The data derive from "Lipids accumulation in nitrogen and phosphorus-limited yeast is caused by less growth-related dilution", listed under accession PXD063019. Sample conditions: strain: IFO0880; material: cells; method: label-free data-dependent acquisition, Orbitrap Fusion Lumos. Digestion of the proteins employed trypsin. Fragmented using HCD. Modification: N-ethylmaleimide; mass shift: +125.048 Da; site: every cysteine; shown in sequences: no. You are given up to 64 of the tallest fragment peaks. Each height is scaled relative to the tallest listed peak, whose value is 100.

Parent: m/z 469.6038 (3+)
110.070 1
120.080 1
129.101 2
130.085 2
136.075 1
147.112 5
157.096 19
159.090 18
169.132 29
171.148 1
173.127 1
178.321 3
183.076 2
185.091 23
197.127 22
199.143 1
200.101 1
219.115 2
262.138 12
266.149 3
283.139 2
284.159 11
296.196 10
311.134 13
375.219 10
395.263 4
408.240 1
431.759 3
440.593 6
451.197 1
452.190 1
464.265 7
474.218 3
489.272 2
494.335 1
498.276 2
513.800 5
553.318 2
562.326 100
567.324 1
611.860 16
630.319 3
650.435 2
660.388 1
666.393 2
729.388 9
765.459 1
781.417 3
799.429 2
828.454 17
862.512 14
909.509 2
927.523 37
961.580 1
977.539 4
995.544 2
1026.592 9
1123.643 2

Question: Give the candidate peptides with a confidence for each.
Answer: SPVPVVVVRPDDK
Est. probability: 99%

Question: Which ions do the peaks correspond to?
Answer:
- y1, 147.112
- y2, 262.138
- y4, 474.218
- y5, 630.319
- y6, 729.388
- y7, 828.454
- y8, 927.523
- y8(2+), 464.265
- y9, 1026.592
- y9(2+), 513.800
- y10, 1123.643
- y10(2+), 562.326
- y10(3+), 375.219
- y11(2+), 611.860
- y11(3+), 408.240
- y12(2+), 660.388
- y12(3+), 440.593
- b2, 185.091
- b3, 284.159
- y1-H2O, 129.101
- y1-NH3, 130.085
- y8-H2O, 909.509
- y10-H2O(2+), 553.318
- b3-H2O, 266.149
- a2, 157.096
- PV-CO internal, 169.132
- VV-CO internal, 171.148
- PV internal, 197.127
- VV internal, 199.143
- VPV internal, 296.196
- VPVV internal, 395.263
- PVVVV internal, 494.335
- PVVVVR internal, 650.435